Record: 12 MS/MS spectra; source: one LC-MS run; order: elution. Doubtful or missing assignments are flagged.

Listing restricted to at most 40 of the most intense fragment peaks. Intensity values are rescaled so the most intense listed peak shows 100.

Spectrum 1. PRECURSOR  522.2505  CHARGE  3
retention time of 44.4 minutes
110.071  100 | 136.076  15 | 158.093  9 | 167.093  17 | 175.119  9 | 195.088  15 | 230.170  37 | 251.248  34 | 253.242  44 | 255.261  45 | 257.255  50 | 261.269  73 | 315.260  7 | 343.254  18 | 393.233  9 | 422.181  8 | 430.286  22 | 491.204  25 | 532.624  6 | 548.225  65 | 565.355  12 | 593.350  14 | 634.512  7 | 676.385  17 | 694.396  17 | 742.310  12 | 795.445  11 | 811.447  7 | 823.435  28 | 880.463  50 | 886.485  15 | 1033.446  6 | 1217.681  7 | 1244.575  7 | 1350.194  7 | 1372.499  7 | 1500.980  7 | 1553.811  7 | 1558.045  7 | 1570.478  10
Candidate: (+229.16)-ISYTEGHGS(-18.01)SC(+57.02)R, probable; or (+229.16)-ISYTEGHGSS(-18.01)C(+57.02)R, unlikely
PTMs: a TMT 6/10/11-plex tag on the N-terminus, dehydration on S9 and carbamidomethylation on C11
Mass error: -0.4 ppm
Source protein: Link domain-containing protein (MGAL_10B058414, A0A8B6BRW7)
Assignments for the leading candidate:
- y1, 175.119
- y3, 422.181
- y4, 491.204
- y5, 548.225
- y7, 742.310
- b1, 343.254
- b2, 430.286
- b3, 593.350
- b4, 694.396
- b5, 823.435
- b6, 880.463
- y1-NH3, 158.093
- b4-H2O, 676.385
- a1, 315.260
- a3, 565.355
- a5, 795.445
- int(GH-CO), 167.093
- int(GH), 195.088
- immonium H, 110.071
- immonium Y, 136.076
- whole tag, 230.170

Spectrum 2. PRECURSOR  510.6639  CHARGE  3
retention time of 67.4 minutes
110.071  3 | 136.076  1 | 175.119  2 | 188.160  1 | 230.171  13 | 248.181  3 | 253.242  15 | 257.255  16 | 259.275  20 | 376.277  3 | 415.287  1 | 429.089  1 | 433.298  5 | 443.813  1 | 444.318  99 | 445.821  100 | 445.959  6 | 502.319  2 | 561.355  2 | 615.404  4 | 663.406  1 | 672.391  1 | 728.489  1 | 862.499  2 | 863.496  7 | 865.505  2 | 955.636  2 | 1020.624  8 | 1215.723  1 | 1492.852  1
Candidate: K(+229.16)GSILIQQGK(+229.16), likely; or (+229.16)-KGSILIQQGK(+229.16), unlikely
Source protein: Mitochondrial import receptor subunit TOM70 (MGAL_10B059104, A0A8B6EBS0)
Assignments for the leading candidate:
- y1, 376.277
- y2, 433.298
- y3, 561.355
- b2, 415.287
- b3, 502.319
- b4, 615.404
- b5, 728.489
- y4-NH3, 672.391
- whole tag, 230.171

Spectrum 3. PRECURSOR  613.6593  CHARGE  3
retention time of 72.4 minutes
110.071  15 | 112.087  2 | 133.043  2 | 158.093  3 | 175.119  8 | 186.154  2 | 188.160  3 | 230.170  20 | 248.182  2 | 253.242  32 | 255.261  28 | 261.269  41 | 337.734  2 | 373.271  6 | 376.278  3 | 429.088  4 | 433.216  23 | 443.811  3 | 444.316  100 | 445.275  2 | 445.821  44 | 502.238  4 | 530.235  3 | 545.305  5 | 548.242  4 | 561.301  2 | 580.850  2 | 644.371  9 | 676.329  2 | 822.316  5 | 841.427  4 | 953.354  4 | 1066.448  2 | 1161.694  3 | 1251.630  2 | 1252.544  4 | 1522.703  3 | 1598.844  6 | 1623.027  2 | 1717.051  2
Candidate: (+229.16)-K(+229.16)SVLMNC(+57.02)N(+0.98)GNSR, probable
PTMs: a TMT 6/10/11-plex tag on the N-terminus, a TMT 6/10/11-plex tag on K1, carbamidomethylation on C7 and deamidation on N8
Mass error: +0.9 ppm
Source protein: Alanine--glyoxylate aminotransferase (MGAL_10B063802, A0A8B6CXJ2)
Assignments:
- y1, 175.119
- y4, 433.216
- y5, 548.242
- y7, 822.316
- y8, 953.354
- y9, 1066.448
- y11, 1252.544
- b2²⁺, 337.734
- b4²⁺, 443.811
- y1-NH3, 158.093
- y5-H2O, 530.235
- immonium R-NH3, 112.087
- immonium C(cam), 133.043
- whole tag, 230.170

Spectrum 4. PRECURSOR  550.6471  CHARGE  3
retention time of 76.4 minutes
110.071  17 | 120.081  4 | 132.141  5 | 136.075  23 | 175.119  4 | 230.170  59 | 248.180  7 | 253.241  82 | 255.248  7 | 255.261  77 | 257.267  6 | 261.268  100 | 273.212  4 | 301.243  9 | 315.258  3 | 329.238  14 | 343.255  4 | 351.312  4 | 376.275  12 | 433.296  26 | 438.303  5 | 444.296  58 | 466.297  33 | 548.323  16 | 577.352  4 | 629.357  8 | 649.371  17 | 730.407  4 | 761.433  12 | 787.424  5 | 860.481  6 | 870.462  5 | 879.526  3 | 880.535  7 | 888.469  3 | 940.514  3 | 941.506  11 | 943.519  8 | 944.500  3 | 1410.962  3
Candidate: (+229.16)-VHYTGTLTN(+0.98)GK(+229.16), probable
PTMs: a TMT 6/10/11-plex tag on the N-terminus, deamidation on N9 and a TMT 6/10/11-plex tag on K11
Mass error: +0.3 ppm
Source protein: peptidylprolyl isomerase (MGAL_10B090571, A0A8B6EBJ6)
Assignments:
- y1, 376.275
- y2, 433.296
- y3, 548.323
- y4, 649.371
- b1, 329.238
- b2, 466.297
- b3, 629.357
- b4, 730.407
- b5, 787.424
- b6, 888.469
- b6-H2O, 870.462
- a1, 301.243
- a2, 438.303
- a6, 860.481
- immonium H, 110.071
- immonium Y, 136.075
- whole tag, 230.170

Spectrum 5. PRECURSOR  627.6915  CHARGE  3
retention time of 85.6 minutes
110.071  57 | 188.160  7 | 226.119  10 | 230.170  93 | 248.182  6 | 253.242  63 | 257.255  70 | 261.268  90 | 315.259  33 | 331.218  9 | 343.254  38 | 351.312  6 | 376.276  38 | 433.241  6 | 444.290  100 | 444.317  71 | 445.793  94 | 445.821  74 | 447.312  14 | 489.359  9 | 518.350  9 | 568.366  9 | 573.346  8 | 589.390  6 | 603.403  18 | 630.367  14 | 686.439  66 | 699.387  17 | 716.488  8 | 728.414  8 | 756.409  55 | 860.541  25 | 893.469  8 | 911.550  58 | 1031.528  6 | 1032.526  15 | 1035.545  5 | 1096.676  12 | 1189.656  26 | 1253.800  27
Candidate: (+229.16)-TIEGS(-18.01)GHQGSLNLK(+229.16), probable
PTMs: a TMT 6/10/11-plex tag on the N-terminus, dehydration on S5 and a TMT 6/10/11-plex tag on K14
Mass error: +0.3 ppm
Source protein: Cortactin (MGAL_10B060792, A0A8B6BP95)
Assignments:
- y1, 376.276
- y2, 489.359
- y3, 603.403
- y4, 716.488
- y6, 860.541
- b1, 331.218
- b3, 573.346
- b4, 630.367
- b5, 699.387
- b6, 756.409
- b7, 893.469
- a6, 728.414
- immonium H, 110.071
- whole tag, 230.170

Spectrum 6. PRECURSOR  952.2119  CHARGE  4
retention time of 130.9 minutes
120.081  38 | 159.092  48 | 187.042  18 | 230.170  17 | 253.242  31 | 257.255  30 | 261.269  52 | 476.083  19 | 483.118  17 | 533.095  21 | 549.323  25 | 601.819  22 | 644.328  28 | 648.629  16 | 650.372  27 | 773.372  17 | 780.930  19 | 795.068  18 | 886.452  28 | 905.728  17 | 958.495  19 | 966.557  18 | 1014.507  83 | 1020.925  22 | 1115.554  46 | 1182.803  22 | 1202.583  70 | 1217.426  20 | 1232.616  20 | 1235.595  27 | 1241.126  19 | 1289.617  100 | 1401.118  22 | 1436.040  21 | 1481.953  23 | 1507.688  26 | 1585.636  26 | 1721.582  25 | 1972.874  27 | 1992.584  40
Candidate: (+229.16)-GYVTPVK(+229.16)DQGQC(+57.02)GSC(+57.02)WSFSSTGALEGQHFR via the M+1 peak, probable
PTMs: a TMT 6/10/11-plex tag on the N-terminus, a TMT 6/10/11-plex tag on K7, carbamidomethylation on C12 and carbamidomethylation on C15
Assignments:
- y5, 644.328
- y6, 773.372
- y7, 886.452
- y9, 1014.507
- y10, 1115.554
- y11, 1202.583
- y12, 1289.617
- b3, 549.323
- b4, 650.372
- immonium F, 120.081
- immonium W, 159.092
- whole tag, 230.170

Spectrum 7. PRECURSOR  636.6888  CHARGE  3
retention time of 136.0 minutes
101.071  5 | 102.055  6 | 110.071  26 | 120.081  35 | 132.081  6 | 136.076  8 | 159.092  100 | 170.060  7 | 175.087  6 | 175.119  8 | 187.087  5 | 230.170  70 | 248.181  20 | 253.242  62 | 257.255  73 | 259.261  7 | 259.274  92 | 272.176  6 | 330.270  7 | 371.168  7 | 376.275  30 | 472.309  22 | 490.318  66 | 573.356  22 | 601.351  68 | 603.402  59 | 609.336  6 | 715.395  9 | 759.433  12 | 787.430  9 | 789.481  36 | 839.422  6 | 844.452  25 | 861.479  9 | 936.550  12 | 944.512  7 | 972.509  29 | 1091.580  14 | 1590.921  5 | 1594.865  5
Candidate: K(+229.16)NEWGQFWINK(+229.16), confident
PTMs: a TMT 6/10/11-plex tag on K1 and a TMT 6/10/11-plex tag on K11
Mass error: -0.7 ppm
Assignments:
- y1, 376.275
- y2, 490.318
- y3, 603.402
- y4, 789.481
- y5, 936.550
- b2, 472.309
- b3, 601.351
- b4, 787.430
- b5, 844.452
- b6, 972.509
- a1, 330.270
- a3, 573.356
- a4, 759.433
- a6, 944.512
- immonium Q, 101.071
- immonium E, 102.055
- immonium F, 120.081
- immonium W, 159.092
- whole tag, 230.170

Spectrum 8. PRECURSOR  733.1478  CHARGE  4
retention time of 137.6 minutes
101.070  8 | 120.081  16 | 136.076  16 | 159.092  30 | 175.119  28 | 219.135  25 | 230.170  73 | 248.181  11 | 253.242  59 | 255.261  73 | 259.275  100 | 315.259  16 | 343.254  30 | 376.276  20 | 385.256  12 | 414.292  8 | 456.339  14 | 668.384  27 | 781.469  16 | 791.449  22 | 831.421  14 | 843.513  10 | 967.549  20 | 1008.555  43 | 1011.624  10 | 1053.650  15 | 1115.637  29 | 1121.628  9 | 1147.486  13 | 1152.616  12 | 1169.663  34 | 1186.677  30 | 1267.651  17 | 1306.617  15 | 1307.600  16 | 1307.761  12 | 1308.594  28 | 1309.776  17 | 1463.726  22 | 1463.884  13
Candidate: (+229.16)-K(+229.16)VDAENAIQSMN(+0.98)GQWLGSRPIR, possible
Assignments:
- y1, 175.119
- y3, 385.256
- y10, 1169.663
- b6, 1115.637
- b7, 1186.677
- y6-NH3, 668.384
- y7-NH3, 781.469
- y8-NH3, 967.549
- y10-NH3, 1152.616
- y11-NH3, 1267.651
- immonium Q, 101.070
- immonium W, 159.092
- whole tag, 230.170

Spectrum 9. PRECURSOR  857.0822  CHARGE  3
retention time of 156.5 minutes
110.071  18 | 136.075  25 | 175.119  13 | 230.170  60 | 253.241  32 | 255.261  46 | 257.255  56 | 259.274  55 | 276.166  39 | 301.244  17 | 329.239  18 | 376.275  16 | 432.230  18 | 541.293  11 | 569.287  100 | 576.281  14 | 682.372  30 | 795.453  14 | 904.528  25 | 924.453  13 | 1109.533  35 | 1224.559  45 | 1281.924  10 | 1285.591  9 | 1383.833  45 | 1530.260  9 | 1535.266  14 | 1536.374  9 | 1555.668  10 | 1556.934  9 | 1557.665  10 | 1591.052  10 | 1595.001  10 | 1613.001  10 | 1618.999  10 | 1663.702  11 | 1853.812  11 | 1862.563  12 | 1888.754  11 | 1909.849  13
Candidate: (+229.16)-DSHILLGGC(+57.02)YN(+0.98)GQIAYWDTR, probable
PTMs: a TMT 6/10/11-plex tag on the N-terminus, carbamidomethylation on C9 and deamidation on N11
Mass error: -0.9 ppm
Source protein: Dynein intermediate chain 2, axonemal (MGAL_10B003073, A0A8B6HJV7)
Assignments:
- y1, 175.119
- y2, 276.166
- y7, 924.453
- y9, 1109.533
- y10, 1224.559
- b2, 432.230
- b3, 569.287
- b4, 682.372
- b5, 795.453
- a3, 541.293
- immonium H, 110.071
- immonium Y, 136.075
- whole tag, 230.170

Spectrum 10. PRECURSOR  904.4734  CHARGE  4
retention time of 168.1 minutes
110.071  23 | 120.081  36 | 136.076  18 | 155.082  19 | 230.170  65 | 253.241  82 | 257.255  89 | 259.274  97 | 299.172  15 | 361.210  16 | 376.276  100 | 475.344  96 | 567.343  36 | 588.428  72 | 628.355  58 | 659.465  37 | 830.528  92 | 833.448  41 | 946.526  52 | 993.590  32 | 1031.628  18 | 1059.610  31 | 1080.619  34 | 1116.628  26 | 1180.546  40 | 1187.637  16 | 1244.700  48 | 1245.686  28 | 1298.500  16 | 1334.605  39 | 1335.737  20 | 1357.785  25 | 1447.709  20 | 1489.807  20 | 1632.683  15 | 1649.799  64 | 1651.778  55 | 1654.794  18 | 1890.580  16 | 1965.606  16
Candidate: none found

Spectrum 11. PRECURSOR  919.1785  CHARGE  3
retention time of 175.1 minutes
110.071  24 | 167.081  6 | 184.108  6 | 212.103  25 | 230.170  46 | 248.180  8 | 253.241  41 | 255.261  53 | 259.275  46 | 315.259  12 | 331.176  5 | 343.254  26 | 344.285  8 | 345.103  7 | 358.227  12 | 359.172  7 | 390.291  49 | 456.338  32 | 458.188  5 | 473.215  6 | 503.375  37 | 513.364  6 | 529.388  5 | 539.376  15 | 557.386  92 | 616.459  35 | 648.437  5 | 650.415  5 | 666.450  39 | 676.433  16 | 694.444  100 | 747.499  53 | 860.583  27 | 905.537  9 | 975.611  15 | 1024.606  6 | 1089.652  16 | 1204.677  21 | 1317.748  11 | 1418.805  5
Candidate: no reliable match

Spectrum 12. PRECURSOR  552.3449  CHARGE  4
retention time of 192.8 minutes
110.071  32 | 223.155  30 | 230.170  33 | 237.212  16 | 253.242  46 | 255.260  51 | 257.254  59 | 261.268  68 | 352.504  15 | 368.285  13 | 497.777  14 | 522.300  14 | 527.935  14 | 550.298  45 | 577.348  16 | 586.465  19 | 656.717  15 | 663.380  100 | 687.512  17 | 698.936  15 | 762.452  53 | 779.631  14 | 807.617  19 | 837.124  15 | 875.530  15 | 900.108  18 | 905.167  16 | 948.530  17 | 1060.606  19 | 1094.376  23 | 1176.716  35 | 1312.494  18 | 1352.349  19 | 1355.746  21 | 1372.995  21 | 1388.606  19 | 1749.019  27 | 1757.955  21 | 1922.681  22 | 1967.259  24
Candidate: HLLDALVLLINK(+229.16)EEK(+229.16), unlikely
Assignments:
- b5, 550.298
- b6, 663.380
- b7, 762.452
- b8, 875.530
- a2, 223.155
- a5, 522.300
- immonium H, 110.071
- whole tag, 230.170

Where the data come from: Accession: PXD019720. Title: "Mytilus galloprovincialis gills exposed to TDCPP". The sample was prepared from Mytilus galloprovincialis. The proteins underwent trypsin digestion. Instrument for these spectra: LTQ Orbitrap Elite.